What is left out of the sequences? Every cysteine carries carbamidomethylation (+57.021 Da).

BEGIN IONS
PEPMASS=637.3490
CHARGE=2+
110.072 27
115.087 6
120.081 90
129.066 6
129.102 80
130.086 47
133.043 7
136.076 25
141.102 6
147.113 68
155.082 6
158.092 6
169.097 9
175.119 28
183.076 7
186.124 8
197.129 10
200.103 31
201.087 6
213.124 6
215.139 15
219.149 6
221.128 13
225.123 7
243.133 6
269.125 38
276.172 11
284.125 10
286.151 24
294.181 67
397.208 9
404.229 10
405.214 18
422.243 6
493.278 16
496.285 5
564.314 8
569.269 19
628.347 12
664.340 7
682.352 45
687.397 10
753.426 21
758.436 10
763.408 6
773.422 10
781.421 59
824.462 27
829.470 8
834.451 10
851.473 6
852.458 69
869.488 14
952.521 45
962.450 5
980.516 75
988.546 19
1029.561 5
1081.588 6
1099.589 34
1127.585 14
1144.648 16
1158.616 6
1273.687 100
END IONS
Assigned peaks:
m/z 120.081: imm F
m/z 129.102: y1-H2O
m/z 130.086: y1-NH3
m/z 147.113: y1
m/z 155.082: int PG
m/z 200.103: int AQ
m/z 215.139: int EL-CO
m/z 225.123: int EL-H2O
m/z 243.133: int EL
m/z 269.125: b2-NH3
m/z 276.172: y2-H2O
m/z 284.125: int PGE
m/z 286.151: b2
m/z 294.181: y2
m/z 397.208: int PGEL
m/z 404.229: y3-H2O
m/z 405.214: y3-NH3
m/z 422.243: y3
m/z 493.278: y4
m/z 564.314: y10-NH3^2
m/z 569.269: b5
m/z 628.347: parent-H2O^2
m/z 664.340: b6-H2O
m/z 682.352: b6
m/z 753.426: a7
m/z 763.408: b7-H2O
m/z 781.421: b7
m/z 824.462: a8
m/z 834.451: b8-H2O
m/z 852.458: b8
m/z 952.521: a9
m/z 980.516: b9
m/z 988.546: y9
m/z 1099.589: a10
m/z 1127.585: b10
m/z 1144.648: y10
m/z 1273.687: parent
Suggested sequence: ERPGELVAQFK
ID confidence: firm
Modified residues: none
Elemental formula: C57H92N16O17
Error: +0.6 ppm
Explained intensity: 81%
Bonds covered: 8 of 10
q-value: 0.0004
Observed mass: 1272.683 Da
Termini: one end was not made by the enzyme

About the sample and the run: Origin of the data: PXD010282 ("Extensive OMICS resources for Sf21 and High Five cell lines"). The study covers Spodoptera frugiperda and Trichoplusia ni. Experimental condition: strain: Sf21; material: cells; extract: tryptic peptides, high pH reversed-phase prefractionated; method: MaxQuant Andromeda peak list, HCD FTMS. enzyme=trypsin. Processing: isotope clusters collapsed and converted to charge 1; other peaks left as measured.